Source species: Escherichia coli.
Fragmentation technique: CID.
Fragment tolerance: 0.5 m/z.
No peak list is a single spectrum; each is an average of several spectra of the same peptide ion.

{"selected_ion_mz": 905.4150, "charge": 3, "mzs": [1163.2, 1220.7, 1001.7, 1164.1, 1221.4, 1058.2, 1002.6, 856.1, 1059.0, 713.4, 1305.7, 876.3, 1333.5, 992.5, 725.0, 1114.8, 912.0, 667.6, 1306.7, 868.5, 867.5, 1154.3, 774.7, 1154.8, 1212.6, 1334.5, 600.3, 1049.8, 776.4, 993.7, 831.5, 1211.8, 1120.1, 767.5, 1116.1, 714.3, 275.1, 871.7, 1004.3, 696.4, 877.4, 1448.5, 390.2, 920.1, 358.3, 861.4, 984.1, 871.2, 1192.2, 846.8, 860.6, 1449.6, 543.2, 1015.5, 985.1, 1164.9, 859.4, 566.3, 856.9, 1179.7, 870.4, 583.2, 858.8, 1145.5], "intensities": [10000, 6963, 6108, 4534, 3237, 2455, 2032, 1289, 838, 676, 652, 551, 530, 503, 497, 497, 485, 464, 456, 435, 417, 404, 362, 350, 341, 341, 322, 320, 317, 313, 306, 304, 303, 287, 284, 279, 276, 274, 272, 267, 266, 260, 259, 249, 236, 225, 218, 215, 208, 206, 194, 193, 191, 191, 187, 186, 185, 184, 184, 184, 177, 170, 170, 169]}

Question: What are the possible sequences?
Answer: NC(cam)DPLLYQYVDGGGFFTSHGQPNK
Match confidence: 99%

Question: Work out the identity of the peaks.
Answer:
275.1 b2
358.3 y3
390.2 b3
600.3 b5
667.6 y13^2+
713.4 b6
714.3 b6 M+1
725.0 y14^2+
767.5 y7
774.7 y15^2+
856.1 y16^2+
868.5 y8
876.3 b7
877.4 b7 M+1
920.1 y17^2+
1001.7 y18^2+
1004.3 b8
1015.5 y9
1058.2 y19^2+
1163.2 y21^2+
1220.7 y22^2+
1333.5 y13
1334.5 y13 M+1
1448.5 y14
1449.6 y14 M+1

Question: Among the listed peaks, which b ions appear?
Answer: b2, b3, b5, b6, b7 and b8.